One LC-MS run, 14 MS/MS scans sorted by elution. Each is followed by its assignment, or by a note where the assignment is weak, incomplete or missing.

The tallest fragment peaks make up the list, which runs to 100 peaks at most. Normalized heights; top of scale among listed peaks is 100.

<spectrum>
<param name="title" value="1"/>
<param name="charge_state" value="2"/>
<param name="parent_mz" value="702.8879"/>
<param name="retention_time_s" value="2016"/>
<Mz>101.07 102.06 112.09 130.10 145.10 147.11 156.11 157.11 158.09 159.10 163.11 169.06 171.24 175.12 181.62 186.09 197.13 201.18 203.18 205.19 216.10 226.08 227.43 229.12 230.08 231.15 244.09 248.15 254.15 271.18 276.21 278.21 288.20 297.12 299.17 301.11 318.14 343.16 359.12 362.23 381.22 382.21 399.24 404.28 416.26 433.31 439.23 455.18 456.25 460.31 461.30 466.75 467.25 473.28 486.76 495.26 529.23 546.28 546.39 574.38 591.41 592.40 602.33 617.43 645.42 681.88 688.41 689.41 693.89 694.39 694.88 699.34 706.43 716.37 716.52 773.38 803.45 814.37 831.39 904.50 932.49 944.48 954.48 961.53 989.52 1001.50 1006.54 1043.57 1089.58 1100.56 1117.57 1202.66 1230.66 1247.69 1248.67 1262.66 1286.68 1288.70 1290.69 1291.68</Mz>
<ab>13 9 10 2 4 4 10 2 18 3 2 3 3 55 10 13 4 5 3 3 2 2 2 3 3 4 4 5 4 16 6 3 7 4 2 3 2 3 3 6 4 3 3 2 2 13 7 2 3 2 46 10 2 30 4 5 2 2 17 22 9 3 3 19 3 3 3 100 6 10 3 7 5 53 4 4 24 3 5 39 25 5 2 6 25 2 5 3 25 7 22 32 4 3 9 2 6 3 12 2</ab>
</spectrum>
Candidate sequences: no reliable match

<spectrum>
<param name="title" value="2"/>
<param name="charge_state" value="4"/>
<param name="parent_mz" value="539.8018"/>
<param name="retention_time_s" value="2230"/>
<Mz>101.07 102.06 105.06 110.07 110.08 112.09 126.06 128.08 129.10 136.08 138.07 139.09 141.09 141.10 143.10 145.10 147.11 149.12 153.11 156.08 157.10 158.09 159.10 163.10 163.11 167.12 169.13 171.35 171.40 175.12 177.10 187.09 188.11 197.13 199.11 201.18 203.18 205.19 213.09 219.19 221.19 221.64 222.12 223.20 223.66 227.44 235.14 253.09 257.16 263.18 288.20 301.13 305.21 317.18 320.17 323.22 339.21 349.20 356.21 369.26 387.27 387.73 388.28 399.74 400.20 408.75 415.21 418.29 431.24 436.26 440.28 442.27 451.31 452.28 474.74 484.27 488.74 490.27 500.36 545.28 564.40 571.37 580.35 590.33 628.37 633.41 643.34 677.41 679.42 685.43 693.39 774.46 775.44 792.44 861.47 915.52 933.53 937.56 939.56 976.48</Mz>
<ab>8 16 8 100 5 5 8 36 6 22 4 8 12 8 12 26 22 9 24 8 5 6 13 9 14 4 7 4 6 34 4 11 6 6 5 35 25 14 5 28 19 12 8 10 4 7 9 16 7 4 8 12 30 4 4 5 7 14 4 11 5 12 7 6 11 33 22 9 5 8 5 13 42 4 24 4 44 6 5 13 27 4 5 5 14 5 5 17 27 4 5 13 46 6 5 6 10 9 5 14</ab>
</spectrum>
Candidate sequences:
  (+304.21)-HSQN(+0.98)GFIVPPPPEK(+304.21) 0.98
Bond coverage: 9 of 13; Order not fixed by the main ion series: S2-G5, V8-P9
Explained peaks: 101.07 [imm. Q]; 102.06 [imm. E]; 110.07 [imm. H]; 221.64 [b(1)^2]; 305.21 [cleaved tag]; 320.17 [b(3)-18^2]; 339.21 [y(3)^2]; 387.73 [y(4)^2]; 415.21 [b(5)^2]; 436.26 [y(5)^2]; 442.27 [b(1)]; 451.31 [y(1)]; 488.74 [b(6)^2]; 545.28 [b(7)^2]; 580.35 [y(2)]; 643.34 [b(9)^2]; 677.41 [y(3)]; 774.46 [y(4)]; 976.48 [b(6)]

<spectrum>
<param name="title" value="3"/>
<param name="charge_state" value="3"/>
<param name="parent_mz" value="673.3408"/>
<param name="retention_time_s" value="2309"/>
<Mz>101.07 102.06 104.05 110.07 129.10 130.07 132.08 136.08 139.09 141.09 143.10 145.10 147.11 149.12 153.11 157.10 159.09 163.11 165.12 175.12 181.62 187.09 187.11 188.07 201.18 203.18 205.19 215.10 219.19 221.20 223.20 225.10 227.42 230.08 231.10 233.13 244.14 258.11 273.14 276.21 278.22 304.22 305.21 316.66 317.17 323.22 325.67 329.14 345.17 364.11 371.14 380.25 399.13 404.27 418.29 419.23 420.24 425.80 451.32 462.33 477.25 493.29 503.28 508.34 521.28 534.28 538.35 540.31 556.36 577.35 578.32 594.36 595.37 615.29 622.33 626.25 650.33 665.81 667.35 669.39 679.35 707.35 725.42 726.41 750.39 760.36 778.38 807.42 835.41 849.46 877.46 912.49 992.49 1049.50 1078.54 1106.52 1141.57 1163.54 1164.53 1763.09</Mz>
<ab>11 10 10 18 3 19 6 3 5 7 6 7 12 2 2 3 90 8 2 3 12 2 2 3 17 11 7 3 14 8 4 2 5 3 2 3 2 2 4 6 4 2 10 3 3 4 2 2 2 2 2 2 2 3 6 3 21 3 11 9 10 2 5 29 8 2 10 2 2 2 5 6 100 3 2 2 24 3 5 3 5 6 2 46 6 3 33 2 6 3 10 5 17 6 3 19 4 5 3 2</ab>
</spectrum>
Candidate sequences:
  (+304.21)-DTEQVDNWM(+57.02)SK(+304.21) 0.25
Explained peaks: 101.07 [imm. Q]; 102.06 [imm. E]; 104.05 [imm. M]; 159.09 [imm. W]; 305.21 [cleaved tag]; 329.14 [internal VDN]; 420.24 [b(1)]; 451.32 [y(1)]; 493.29 [a(2)]; 503.28 [b(2)-18]; 521.28 [b(2)]; 538.35 [y(2)]; 622.33 [a(3)]; 650.33 [b(3)]; 726.41 [y(3)]; 750.39 [a(4)]; 778.38 [b(4)]; 849.46 [a(5)]; 877.46 [b(5)]; 912.49 [y(4)]; 992.49 [b(6)]; 1106.52 [b(7)]

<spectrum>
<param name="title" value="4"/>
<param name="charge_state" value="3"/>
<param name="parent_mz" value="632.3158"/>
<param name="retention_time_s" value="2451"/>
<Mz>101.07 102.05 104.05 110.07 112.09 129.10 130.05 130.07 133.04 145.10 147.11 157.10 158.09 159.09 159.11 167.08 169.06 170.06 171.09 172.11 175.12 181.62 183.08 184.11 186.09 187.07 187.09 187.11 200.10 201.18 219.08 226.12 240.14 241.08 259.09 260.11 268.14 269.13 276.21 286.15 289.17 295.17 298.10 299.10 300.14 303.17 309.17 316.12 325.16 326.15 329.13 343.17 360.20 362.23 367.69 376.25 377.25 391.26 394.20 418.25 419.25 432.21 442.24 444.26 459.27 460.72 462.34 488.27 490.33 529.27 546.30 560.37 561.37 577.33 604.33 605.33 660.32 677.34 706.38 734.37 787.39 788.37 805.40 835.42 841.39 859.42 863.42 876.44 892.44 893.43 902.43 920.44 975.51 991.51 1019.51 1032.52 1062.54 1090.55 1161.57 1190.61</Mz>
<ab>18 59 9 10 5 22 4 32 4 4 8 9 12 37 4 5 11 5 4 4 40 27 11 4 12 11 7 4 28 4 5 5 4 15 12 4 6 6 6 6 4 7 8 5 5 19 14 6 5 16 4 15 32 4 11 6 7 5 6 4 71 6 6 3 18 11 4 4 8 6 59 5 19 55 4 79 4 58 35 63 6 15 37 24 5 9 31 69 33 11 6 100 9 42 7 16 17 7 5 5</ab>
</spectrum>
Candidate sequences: no confident match

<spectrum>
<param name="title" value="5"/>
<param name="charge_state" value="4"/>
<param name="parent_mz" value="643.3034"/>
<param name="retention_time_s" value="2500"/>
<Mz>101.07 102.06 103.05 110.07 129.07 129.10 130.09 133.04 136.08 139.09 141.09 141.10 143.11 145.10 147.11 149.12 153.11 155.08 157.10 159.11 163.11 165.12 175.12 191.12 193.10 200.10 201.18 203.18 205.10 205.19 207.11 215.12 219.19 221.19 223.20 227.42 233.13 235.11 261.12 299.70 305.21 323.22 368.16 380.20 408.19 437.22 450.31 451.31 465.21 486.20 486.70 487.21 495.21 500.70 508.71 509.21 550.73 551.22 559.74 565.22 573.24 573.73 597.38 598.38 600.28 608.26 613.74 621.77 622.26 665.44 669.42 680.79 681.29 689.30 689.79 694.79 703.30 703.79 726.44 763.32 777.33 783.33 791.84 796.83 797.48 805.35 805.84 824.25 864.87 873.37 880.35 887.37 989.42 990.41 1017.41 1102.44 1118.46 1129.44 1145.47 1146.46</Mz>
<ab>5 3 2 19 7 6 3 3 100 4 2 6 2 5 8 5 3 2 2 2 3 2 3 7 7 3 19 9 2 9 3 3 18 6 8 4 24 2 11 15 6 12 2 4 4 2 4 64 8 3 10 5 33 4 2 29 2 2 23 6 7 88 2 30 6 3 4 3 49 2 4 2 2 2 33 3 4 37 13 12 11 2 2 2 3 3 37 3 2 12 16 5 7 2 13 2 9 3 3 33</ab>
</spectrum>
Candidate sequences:
  (+304.21)-C(+57.02)AC(+57.02)SN(-17.03)HEPYFGYAGAFK(+304.21) 0.75
Explained peaks: 101.07 [internal AG-28]; 102.06 [imm. E]; 110.07 [imm. H]; 129.07 [internal AG]; 133.04 [imm. C(cam)]; 136.08 [imm. Y]; 200.10 [internal AGA]; 205.10 [internal FG]; 207.11 [internal YA-28]; 233.13 [internal PY-28]; 235.11 [internal YA]; 261.12 [internal PY]; 299.70 [y(2)^2]; 305.21 [cleaved tag]; 368.16 [internal YFG]; 408.19 [internal PYF]; 451.31 [y(1)]; 465.21 [internal PYFG]; 500.70 [b(6)-17^2]; 509.21 [b(6)^2]; 565.22 [b(7)-17^2]; 573.73 [b(7)^2]; 598.38 [y(2)]; 613.74 [b(8)-17^2]; 622.26 [b(8)^2]; 669.42 [y(3)]; 694.79 [b(9)-18^2]; 703.79 [b(9)^2]; 726.44 [y(4)]; 777.33 [b(10)^2]; 783.33 [b(4)]; 796.83 [b(11)-18^2]; 797.48 [y(5)]; 805.84 [b(11)^2]; 880.35 [b(5)]; 887.37 [b(12)^2]; 989.42 [a(6)]; 1017.41 [b(6)]; 1118.46 [a(7)]; 1129.44 [b(7)-17]; 1146.46 [b(7)]

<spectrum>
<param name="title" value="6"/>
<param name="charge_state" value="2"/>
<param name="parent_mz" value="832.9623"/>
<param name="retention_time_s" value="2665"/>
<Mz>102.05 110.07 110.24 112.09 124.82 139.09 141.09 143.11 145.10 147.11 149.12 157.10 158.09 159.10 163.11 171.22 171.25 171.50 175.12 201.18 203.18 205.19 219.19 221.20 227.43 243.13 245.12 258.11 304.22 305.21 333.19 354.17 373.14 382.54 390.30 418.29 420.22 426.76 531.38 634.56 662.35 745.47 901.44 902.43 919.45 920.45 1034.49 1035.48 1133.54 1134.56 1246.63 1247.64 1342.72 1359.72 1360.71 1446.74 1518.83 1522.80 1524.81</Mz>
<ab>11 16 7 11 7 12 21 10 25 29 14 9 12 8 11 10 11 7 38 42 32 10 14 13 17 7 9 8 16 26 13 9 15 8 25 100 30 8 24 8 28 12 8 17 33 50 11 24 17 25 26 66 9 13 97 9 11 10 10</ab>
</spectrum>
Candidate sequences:
  (+304.21)-LLVDQELESASR via the M+1 peak 0.99
Bond coverage: 8 of 11; Order not fixed by the main ion series: Q5-E6, L7-E8, A10-S11
Explained peaks: 102.05 [imm. E]; 112.09 [imm. R-17]; 158.09 [y(1)-17]; 175.12 [y(1)]; 245.12 [y(2)-17]; 333.19 [y(3)]; 390.30 [a(1)]; 418.29 [b(1)]; 420.22 [y(4)]; 531.38 [b(2)]; 662.35 [y(6)]; 745.47 [b(4)]; 901.44 [y(8)-18]; 902.43 [y(8)-17]; 919.45 [y(8)]; 920.45 [y(8) 13C]; 1034.49 [y(9)]; 1133.54 [y(10)]; 1246.63 [y(11)]; 1247.64 [y(11) 13C]

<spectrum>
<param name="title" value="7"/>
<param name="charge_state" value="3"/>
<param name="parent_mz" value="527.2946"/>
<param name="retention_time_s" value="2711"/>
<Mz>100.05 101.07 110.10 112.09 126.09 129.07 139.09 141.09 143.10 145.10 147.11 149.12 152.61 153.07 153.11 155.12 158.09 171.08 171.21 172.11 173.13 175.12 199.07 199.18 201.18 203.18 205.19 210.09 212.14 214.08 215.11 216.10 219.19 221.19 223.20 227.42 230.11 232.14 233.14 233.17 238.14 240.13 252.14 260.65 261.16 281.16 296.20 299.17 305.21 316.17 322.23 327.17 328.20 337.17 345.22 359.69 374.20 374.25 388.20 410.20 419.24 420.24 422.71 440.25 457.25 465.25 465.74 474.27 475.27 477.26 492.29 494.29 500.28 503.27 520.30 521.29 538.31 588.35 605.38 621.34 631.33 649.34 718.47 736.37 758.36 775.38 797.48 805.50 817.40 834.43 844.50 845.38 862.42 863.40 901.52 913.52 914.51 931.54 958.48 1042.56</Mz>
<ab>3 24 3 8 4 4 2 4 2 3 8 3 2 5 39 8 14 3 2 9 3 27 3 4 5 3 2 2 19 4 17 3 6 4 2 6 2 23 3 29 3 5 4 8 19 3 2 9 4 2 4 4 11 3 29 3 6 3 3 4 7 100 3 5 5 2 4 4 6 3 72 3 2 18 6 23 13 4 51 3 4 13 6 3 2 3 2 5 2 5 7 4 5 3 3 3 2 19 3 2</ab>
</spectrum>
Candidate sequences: no confident match

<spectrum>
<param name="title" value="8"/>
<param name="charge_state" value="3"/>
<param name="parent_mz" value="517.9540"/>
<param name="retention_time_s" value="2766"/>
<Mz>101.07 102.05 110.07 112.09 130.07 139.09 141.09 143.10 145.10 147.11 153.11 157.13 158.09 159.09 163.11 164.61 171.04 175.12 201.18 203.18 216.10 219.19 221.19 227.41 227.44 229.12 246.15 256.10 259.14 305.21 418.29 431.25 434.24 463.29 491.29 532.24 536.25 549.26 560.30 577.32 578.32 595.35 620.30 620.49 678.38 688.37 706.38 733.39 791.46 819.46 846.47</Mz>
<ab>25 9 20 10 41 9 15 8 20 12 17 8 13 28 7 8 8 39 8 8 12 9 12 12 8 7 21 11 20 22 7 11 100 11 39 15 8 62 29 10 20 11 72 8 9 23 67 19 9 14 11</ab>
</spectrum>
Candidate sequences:
  (+304.21)-WSQLLAN(+0.98)SATR 0.99
Bond coverage: 8 of 10; Order not fixed by the main ion series: S8-T10
Explained peaks: 101.07 [imm. Q]; 112.09 [imm. R-17]; 158.09 [y(1)-17]; 159.09 [imm. W]; 175.12 [y(1)]; 216.10 [internal SQ]; 259.14 [y(2)-17]; 305.21 [cleaved tag]; 434.24 [y(4)]; 463.29 [a(1)]; 491.29 [b(1)]; 532.24 [y(5)-17]; 549.26 [y(5)]; 560.30 [b(2)-18]; 578.32 [b(2)]; 620.30 [y(6)]; 678.38 [a(3)]; 688.37 [b(3)-18]; 706.38 [b(3)]; 733.39 [y(7)]; 819.46 [b(4)]; 846.47 [y(8)]

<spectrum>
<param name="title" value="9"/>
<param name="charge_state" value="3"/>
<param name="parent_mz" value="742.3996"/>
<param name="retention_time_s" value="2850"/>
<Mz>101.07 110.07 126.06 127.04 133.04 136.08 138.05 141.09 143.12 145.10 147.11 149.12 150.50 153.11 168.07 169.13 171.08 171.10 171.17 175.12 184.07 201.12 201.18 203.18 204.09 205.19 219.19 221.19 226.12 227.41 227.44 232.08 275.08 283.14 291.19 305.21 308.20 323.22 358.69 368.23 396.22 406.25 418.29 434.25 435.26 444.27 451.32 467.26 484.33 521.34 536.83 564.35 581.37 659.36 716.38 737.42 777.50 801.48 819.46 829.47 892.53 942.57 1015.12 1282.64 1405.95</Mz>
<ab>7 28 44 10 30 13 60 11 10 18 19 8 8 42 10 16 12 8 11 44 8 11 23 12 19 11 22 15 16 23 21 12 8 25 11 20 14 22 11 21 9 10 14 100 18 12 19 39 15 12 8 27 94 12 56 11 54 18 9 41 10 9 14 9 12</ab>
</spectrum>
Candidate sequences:
  (+304.21)-EPQGIIAC(+57.02)C(+57.02)NPVPPLVR via the M+1 peak 0.95
Bond coverage: 9 of 16; Protein: Exosome complex component 10 (EXOSC10, A0A8C2RY39); Protein's organism: Capra hircus; Order not fixed by the main ion series: P2-Q3, A7-N10, P11-V12, P14-V16
Explained peaks: 101.07 [imm. Q]; 133.04 [imm. C(cam)]; 175.12 [y(1)]; 283.14 [internal PQG]; 291.19 [y(5)^2]; 305.21 [cleaved tag]; 308.20 [internal PPL]; 396.22 [internal PQGI]; 406.25 [a(1)]; 434.25 [b(1)]; 484.33 [y(4)]; 564.35 [y(5)-17]; 581.37 [y(5)]; 659.36 [b(3)]; 716.38 [b(4)]; 777.50 [y(7)]; 801.48 [a(5)]; 829.47 [b(5)]; 942.57 [b(6)]; 1282.64 [y(11)]

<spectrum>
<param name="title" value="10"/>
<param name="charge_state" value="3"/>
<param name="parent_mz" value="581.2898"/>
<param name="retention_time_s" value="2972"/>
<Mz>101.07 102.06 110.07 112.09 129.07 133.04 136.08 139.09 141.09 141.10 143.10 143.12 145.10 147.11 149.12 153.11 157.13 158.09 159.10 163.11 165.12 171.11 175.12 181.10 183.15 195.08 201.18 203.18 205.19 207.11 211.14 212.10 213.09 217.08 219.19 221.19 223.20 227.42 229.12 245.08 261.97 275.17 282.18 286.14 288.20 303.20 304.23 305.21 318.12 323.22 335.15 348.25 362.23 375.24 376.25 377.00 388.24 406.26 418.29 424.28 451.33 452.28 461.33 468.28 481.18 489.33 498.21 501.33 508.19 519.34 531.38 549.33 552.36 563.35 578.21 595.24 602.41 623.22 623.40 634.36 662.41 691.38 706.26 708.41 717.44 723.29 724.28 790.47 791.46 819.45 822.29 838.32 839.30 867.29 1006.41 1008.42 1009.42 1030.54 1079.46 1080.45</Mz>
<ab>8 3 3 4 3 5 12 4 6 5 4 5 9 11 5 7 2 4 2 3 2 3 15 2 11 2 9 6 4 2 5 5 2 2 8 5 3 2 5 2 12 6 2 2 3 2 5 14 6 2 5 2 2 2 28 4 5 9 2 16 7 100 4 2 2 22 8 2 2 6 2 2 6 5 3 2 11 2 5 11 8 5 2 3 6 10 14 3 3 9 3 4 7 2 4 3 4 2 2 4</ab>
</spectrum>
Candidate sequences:
  (+304.21)-FPLAGLDEN(-17.03)YC(+57.02)R 0.75
Explained peaks: 102.06 [imm. E]; 112.09 [imm. R-17]; 133.04 [imm. C(cam)]; 136.08 [imm. Y]; 158.09 [y(1)-17]; 175.12 [y(1)]; 286.14 [internal GLD]; 318.12 [y(2)-17]; 335.15 [y(2)]; 424.28 [a(1)]; 452.28 [b(1)]; 481.18 [y(3)-17]; 498.21 [y(3)]; 549.33 [b(2)]; 578.21 [y(4)-17]; 595.24 [y(4)]; 662.41 [b(3)]; 706.26 [y(5)-18]; 724.28 [y(5)]; 790.47 [b(5)]; 822.29 [y(6)-17]; 839.30 [y(6)]; 1009.42 [y(8)]; 1080.45 [y(9)]

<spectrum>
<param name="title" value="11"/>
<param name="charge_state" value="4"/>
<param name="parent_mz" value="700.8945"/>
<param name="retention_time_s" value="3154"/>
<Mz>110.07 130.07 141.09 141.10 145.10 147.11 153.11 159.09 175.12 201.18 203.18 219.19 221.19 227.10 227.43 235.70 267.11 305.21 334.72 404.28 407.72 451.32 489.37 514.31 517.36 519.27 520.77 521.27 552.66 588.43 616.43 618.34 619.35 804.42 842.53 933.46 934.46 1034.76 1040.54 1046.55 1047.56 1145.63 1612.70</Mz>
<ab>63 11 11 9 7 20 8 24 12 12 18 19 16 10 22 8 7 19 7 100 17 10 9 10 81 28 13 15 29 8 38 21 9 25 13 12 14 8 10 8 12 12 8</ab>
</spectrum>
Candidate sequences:
  (+304.21)-VLVPEHEK(+304.21)DVLEWVAC(+71.04)VR 0.70
Explained peaks: 110.07 [imm. H]; 159.09 [imm. W]; 175.12 [y(1)]; 227.10 [internal PE]; 267.11 [internal EH]; 404.28 [b(1)]; 489.37 [a(2)]; 514.31 [b(8)^3]; 517.36 [b(2)]; 519.27 [y(4)]; 552.66 [b(9)^3]; 588.43 [a(3)]; 616.43 [b(3)]; 618.34 [y(5)]; 804.42 [y(6)]; 842.53 [b(5)]; 933.46 [y(7)]; 934.46 [y(7) 13C]; 1046.55 [y(8)]; 1145.63 [y(9)]

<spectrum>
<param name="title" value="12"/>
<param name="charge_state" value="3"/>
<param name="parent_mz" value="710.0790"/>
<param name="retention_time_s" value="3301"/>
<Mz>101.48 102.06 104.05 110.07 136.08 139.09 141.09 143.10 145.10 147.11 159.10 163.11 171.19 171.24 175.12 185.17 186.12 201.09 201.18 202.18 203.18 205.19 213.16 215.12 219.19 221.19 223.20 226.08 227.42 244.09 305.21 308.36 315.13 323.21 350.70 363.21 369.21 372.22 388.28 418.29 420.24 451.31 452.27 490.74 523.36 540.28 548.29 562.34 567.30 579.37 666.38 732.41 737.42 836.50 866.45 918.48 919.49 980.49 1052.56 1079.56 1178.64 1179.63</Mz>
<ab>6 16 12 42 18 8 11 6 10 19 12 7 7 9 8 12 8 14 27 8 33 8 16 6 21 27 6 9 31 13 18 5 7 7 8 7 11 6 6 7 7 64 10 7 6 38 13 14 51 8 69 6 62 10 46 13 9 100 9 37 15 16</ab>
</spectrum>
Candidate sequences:
  (+304.21)-FDVAENVVIVASQK(+304.21) via the M+1 peak 0.99
Bond coverage: 8 of 13; Protein: HECT-type E3 ubiquitin transferase (HUWE1, A0A452FFI7); Protein's organism: Capra hircus; Order not fixed by the main ion series: F1-D2, V3-E5, V10-S12
Explained peaks: 102.06 [imm. E]; 185.17 [internal VI-28]; 201.09 [internal AE]; 213.16 [internal VI]; 226.08 [internal EN-18]; 244.09 [internal EN]; 305.21 [cleaved tag]; 315.13 [internal AEN]; 451.31 [y(1)]; 562.34 [y(2)-17]; 567.30 [b(2)]; 579.37 [y(2)]; 836.50 [y(5)]; 866.45 [b(5)]; 980.49 [b(6)]; 1079.56 [b(7)]; 1178.64 [b(8)]

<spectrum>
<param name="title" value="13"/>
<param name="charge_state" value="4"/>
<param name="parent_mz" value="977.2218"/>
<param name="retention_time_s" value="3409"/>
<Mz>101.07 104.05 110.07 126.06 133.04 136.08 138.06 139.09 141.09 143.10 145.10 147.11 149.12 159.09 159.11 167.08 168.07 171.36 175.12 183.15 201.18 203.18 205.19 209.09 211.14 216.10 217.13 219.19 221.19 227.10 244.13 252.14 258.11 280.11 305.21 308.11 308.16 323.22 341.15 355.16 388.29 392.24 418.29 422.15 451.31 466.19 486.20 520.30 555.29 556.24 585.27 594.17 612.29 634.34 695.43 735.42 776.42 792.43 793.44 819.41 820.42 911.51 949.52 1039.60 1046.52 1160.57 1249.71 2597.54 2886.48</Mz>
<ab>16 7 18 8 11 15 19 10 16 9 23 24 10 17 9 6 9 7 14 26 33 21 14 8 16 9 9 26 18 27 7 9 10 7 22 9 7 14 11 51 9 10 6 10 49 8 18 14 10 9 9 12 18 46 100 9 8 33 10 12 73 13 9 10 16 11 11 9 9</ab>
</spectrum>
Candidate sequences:
  (+304.21)-SQNWPENTNFC(+57.02)FEPEQMVNPIQTDPFK(+304.21) 0.90
Bond coverage: 10 of 26; Cleavage: one end was not made by the enzyme; Order not fixed by the main ion series: P5-E6, T8-N19, P20-Q22, T23-D24, P25-F26
Explained peaks: 101.07 [imm. Q]; 104.05 [imm. M]; 133.04 [imm. C(cam)]; 159.09 [imm. W]; 305.21 [cleaved tag]; 341.15 [internal PEN]; 355.16 [internal PEQ]; 392.24 [b(1)]; 422.15 [internal NFC(+57.02)]; 451.31 [y(1)]; 520.30 [b(2)]; 556.24 [internal PENTN]; 585.27 [internal PEQMV]; 634.34 [b(3)]; 695.43 [y(3)]; 792.43 [a(4)]; 793.44 [y(4)-17]; 820.42 [b(4)]; 911.51 [y(5)]; 1046.52 [b(6)]; 1160.57 [b(7)]; 1249.71 [y(8)]

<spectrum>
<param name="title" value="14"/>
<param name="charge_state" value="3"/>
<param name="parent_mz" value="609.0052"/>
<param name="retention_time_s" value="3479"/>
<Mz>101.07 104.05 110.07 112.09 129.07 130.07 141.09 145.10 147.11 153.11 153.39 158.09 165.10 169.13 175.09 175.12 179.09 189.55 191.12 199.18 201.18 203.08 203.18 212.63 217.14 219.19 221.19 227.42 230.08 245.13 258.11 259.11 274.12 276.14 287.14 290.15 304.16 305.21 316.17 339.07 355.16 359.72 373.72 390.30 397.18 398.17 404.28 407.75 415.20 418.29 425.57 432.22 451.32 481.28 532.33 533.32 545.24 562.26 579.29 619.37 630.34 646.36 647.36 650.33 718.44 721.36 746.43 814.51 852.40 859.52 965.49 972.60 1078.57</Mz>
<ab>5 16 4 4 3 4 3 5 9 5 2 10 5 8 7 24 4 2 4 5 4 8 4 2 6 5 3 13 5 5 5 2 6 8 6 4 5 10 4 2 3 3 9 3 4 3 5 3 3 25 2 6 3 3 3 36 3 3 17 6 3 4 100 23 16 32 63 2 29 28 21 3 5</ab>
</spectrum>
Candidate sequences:
  (+304.21)-IDNVLLMAAFQER via the M+1 peak 0.99
Bond coverage: 12 of 12; Order not fixed by the main ion series: none
Explained peaks: 101.07 [imm. Q]; 104.05 [imm. M]; 112.09 [imm. R-17]; 158.09 [y(1)-17]; 175.09 [internal MA-28]; 175.12 [y(1)]; 203.08 [internal MA]; 217.14 [internal LM-28]; 230.08 [internal DN]; 245.13 [internal LM]; 258.11 [internal QE]; 274.12 [internal MAA]; 276.14 [internal FQ]; 287.14 [y(2)-17]; 290.15 [y(4)^2]; 304.16 [y(2)]; 305.21 [cleaved tag]; 316.17 [internal LMA]; 390.30 [a(1)]; 415.20 [y(3)-17]; 418.29 [b(1)]; 432.22 [y(3)]; 533.32 [b(2)]; 562.26 [y(4)-17]; 579.29 [y(4)]; 619.37 [a(3)]; 630.34 [b(3)-17]; 647.36 [b(3)]; 650.33 [y(5)]; 718.44 [a(4)]; 721.36 [y(6)]; 746.43 [b(4)]; 852.40 [y(7)]; 859.52 [b(5)]; 965.49 [y(8)]; 972.60 [b(6)]; 1078.57 [y(9)]

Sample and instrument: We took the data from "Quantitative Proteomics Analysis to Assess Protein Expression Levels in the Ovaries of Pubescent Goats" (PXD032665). The analysed material came from Capra hircus. The sample: strain: Anhui white goat; material: ovary; itraq mix: prepubertal and pubertal ovaries. Proteins were proteolysed with trypsin. Spectra were acquired on Q Exactive HF.